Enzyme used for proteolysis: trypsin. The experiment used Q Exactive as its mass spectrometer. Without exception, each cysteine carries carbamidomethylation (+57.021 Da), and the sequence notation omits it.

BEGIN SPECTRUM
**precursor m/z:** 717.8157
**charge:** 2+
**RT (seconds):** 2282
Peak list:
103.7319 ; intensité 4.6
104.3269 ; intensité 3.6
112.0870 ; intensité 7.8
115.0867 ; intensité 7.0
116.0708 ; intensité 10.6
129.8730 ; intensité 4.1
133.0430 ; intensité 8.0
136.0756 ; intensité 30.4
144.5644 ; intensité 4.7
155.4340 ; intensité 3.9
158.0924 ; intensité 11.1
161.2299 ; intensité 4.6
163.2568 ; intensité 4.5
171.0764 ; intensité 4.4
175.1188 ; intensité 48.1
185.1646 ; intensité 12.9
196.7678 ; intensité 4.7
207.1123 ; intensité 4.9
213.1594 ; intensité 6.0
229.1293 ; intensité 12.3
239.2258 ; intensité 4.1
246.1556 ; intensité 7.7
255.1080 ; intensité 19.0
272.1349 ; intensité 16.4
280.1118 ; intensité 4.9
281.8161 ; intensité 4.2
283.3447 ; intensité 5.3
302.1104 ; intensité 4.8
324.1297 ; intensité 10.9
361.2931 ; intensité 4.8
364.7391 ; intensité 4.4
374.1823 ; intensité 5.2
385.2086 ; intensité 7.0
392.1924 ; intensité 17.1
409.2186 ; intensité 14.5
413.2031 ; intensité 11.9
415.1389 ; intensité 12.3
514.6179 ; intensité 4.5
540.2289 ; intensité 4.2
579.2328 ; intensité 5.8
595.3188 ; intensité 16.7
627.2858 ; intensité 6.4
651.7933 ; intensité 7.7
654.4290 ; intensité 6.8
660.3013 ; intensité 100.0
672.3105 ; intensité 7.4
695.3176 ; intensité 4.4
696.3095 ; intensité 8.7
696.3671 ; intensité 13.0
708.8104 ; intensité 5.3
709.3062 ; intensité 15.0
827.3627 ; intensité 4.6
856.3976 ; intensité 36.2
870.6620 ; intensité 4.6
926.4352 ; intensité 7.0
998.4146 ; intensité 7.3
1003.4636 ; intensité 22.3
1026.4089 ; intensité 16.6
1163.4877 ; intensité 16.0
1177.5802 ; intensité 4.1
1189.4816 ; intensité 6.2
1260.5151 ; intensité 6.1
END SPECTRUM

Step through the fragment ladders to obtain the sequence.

The precursor sits at m/z 717.8157 with charge 2+, so the neutral mass is 1433.617 Da.

Series: y; read from: C-terminus; start: water plus a proton (19.018):
y1 175.1188: +156.1010 = R
y2 246.1556: +71.0368 = A
y3 409.2186: +163.0630 = Y
y5 595.3188: +186.1002 = a gap (could be S + V, in either order)
y6 696.3671: +101.0483 = T
y7 856.3976: +160.0305 = C(+57.02)
y8 1003.4636: +147.0660 = F
y9 1163.4877: +160.0241 = C(+57.02)
Step from the final y ion to the whole peptide (MH+): 271.14 = a gap (could be D + R, in either order)

The b-ion series, read from the N-terminus, with a start of 1.007 (one proton):
b2 272.1349: +271.1276 = a gap (could be D + R, in either order)
b4 579.2328: +307.0979 = a gap (could be C(+57.02) + F, in either order)
b ion 1026.4089: +447.1761 = a gap, not read here
b ion 1189.4816: +163.0727 = Y
b ion 1260.5151: +71.0335 = A
The whole peptide (MH+ - H2O) lies 156.10 above the last b ion, matching R

So far the sequence reads [gap 271.1276]CFCT[gap 186.1002]YAR, with masses in place of the unread parts.

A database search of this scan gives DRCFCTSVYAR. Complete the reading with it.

The gap of 271.1276 is DR, calculated 271.128.
The gap of 186.1002 is SV, calculated 186.100.
Total: 1433.618 Da calculated, 1433.617 Da from the precursor.

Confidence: 99%
Assigned peaks:
immonium R-NH3: 112.0870
immonium C(cam): 133.0430
immonium Y: 136.0756
y(1)-NH3+: 158.0924
y(1)+: 175.1188
y(2)-NH3+: 229.1293
y(2)+: 246.1556
b(2)-NH3+: 255.1080
b(2)+: 272.1349
y(3)-NH3+: 392.1924
y(3)+: 409.2186
b(3)-NH3+: 415.1389
b(4)+: 579.2328
y(5)+: 595.3188
y(10)-NH3++: 651.7933
y(10)++: 660.3013
y(6)+: 696.3671
precursor-H2O++: 708.8104
precursor-NH3++: 709.3062
y(7)+: 856.3976
a(8)+: 998.4146
y(8)+: 1003.4636
b(8)+: 1026.4089
y(9)+: 1163.4877
b(9)+: 1189.4816
b(10)+: 1260.5151